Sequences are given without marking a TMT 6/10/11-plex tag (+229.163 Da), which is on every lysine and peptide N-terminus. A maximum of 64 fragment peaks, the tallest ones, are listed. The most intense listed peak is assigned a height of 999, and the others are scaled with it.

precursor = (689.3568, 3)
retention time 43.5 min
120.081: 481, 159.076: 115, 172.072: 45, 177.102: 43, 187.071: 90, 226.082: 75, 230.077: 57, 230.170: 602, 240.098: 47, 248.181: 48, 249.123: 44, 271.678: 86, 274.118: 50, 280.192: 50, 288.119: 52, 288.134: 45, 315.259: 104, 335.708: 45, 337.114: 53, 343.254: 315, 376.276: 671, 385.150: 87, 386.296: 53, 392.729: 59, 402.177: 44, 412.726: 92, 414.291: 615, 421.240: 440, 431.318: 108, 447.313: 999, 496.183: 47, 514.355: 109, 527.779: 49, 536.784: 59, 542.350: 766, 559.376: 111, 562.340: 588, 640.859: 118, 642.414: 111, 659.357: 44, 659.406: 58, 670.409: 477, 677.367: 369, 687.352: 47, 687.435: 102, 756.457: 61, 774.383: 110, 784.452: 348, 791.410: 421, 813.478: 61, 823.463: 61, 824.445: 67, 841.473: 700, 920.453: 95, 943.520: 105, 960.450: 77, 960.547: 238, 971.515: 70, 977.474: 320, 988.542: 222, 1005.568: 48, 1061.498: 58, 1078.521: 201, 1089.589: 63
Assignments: 376.276 (y1+), 447.313 (y2+), 562.340 (y3+), 677.367 (y4+), 791.410 (y5+), 920.453 (y6+), 977.474 (y7+), 1078.521 (y8+), 343.254 (b1+), 414.291 (b2+), 542.350 (b3+), 670.409 (b4+), 784.452 (b5+), 841.473 (b6+), 988.542 (b7+), 1089.589 (b8+), 659.357 (y4-H2O+), 774.383 (y5-NH3+), 960.450 (y7-NH3+), 1061.498 (y8-NH3+), 823.463 (b6-H2O+), 824.445 (b6-NH3+), 971.515 (b7-NH3+), 315.259 (a1+), 386.296 (a2+), 514.355 (a3+), 642.414 (a4+), 756.457 (a5+), 813.478 (a6+), 960.547 (a7+), 159.076 (int TG), 172.072 (int NG), 187.071 (int GE), 230.077 (int ND), 249.123 (int FT), 288.119 (int TGE), 120.081 (immonium F), 230.170 (intact tag)
Peptide: LAQQNGFTGENDDAK - 0.99
PTMs: only the fixed ones
Calculated monoisotopic mass: 2065.0482 Da
Precursor error: +0.2 ppm
Protein: carboxylesterase (alpha-Est5, A0A0B4K6V8)
Residues: 241-255
Neutral mass: 2065.049 Da

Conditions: Source organism: Drosophila melanogaster. Experimental condition: run type: fraction series; strain: w1118; material: thorax (skeletal muscle), male; mixed conditions: age 1 week and 8 weeks; fraction: 12. Peptides were generated by digestion with trypsin. The peptide ions were fragmented by HCD; the mass spectrometer was Orbitrap Fusion.